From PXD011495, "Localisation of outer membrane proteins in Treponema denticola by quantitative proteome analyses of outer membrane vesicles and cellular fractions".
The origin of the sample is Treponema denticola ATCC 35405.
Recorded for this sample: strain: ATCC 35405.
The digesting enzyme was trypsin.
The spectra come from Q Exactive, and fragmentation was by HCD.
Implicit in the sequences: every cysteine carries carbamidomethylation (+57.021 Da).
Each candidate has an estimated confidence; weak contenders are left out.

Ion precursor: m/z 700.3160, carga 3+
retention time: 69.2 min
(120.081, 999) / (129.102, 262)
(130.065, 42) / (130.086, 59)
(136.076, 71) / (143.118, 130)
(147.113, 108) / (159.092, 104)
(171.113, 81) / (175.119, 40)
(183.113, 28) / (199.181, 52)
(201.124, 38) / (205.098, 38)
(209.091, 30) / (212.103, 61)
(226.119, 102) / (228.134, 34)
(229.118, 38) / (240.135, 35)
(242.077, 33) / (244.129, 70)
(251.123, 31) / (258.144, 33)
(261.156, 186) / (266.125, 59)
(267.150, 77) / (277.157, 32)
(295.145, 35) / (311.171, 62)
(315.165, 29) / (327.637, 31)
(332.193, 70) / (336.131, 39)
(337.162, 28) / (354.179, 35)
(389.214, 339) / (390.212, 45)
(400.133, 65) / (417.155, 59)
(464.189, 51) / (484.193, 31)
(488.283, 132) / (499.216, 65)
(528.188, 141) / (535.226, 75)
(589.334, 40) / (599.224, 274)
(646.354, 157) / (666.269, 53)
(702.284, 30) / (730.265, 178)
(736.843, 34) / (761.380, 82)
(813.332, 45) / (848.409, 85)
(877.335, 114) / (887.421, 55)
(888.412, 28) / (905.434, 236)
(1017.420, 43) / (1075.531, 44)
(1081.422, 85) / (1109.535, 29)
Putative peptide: DM[Oxidation]HQAMFFGLGSDGTVGANK
Chance of being right: 0.99
Other possibilities: none close
Modifications: oxidation on M2 | Mass error: +0.6 ppm | Share of listed intensity explained: 82% | From protein: Pyruvate ferredoxin/flavodoxin oxidoreductase family protein (TDE_0665, Q73PY0) | Protein's organism: Treponema denticola | Residues the ladder does not order: D1-H3
Peak labels:
120.08	imm F
129.10	y1-H2O
130.09	y1-NH3
143.12	int(GL-CO)
147.11	y1
171.11	int(GL)
183.11	int(TV-H2O)
201.12	int(TV)
205.10	int(FG)
228.13	int(GLG)
240.14	int(LGS-H2O)
244.13	y2-NH3
258.14	int(LGS)
261.16	y2
266.13	int(HQ)
267.15	int(FF-CO)
295.15	int(FF)
315.17	y3-NH3
332.19	y3
336.13	b3-CH4SO
337.16	int(HQA)
389.21	y4
400.13	b3
464.19	b4-CH4SO
488.28	y5
528.19	b4
535.23	b5-CH4SO
589.33	y6
599.22	b5
646.35	y7
666.27	b6-CH4SO
730.27	b6
761.38	y8
813.33	b7-CH4SO
848.41	y9
877.34	b7
887.42	y10-H2O
888.41	y10-NH3
905.43	y10
1017.42	b9-CH4SO
1075.53	y12
1081.42	b9